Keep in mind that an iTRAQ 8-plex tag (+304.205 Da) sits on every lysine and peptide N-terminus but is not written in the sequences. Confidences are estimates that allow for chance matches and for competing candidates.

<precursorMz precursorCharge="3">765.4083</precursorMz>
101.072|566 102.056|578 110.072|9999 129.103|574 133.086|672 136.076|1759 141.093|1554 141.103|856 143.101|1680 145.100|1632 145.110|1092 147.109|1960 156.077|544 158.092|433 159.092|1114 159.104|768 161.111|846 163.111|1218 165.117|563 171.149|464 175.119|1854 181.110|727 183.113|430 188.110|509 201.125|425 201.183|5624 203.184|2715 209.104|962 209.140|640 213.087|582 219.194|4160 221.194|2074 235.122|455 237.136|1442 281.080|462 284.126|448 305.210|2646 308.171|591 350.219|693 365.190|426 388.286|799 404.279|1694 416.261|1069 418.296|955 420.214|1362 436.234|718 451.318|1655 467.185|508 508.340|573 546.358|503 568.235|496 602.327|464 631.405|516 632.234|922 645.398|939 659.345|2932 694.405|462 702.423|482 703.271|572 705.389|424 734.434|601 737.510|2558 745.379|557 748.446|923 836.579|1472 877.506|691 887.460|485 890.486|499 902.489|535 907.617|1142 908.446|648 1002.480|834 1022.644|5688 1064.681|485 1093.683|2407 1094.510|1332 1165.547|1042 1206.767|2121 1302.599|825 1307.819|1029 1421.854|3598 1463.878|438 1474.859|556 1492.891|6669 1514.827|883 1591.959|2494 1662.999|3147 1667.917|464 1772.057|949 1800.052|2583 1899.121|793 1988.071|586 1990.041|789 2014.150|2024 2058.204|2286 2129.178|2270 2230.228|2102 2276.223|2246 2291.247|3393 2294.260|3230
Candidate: KVADALTNAVAHVDDM[Oxidation] (almost certain)
Molecular formula: C84[13C]14H164N26[15N]2O32S
Mass error: -7.3 ppm
Bonds covered: 15 of 15
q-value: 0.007
Taxon: Homo sapiens
Measured neutral mass: 2293.203 Da
Specificity: one end was not made by the enzyme
Order not fixed by the main ion series: none
Identified fragments: y1-CH4SO 102.056 | imm. H 110.072 | y2 281.080 | tag ion 305.210 | internal VAH 308.171 | internal HVDD 467.185 | y5-CH4SO 568.235 | y5 632.234 | b7-H2O²⁺ 645.398 | b8-H2O²⁺ 702.423 | y6 703.271 | b1 737.510 | b2 836.579 | b3 907.617 | b4 1022.644 | b5 1093.683 | b6 1206.767 | b7 1307.819 | b8 1421.854 | b9 1492.891 | b10 1591.959 | b11 1662.999 | a12 1772.057 | b12 1800.052 | b13 1899.121 | b14 2014.150 | b15 2129.178

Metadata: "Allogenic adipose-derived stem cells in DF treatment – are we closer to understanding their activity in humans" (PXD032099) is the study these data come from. organism=Homo sapiens. Experimental condition: material: wound scraping; clinical group: neuropathic diabetic foot ulcer. Proteins were digested with trypsin. These spectra were measured on Q Exactive. These are deconvoluted peaks, so an ion of higher charge, the precursor included, can appear at its 1+ m/z.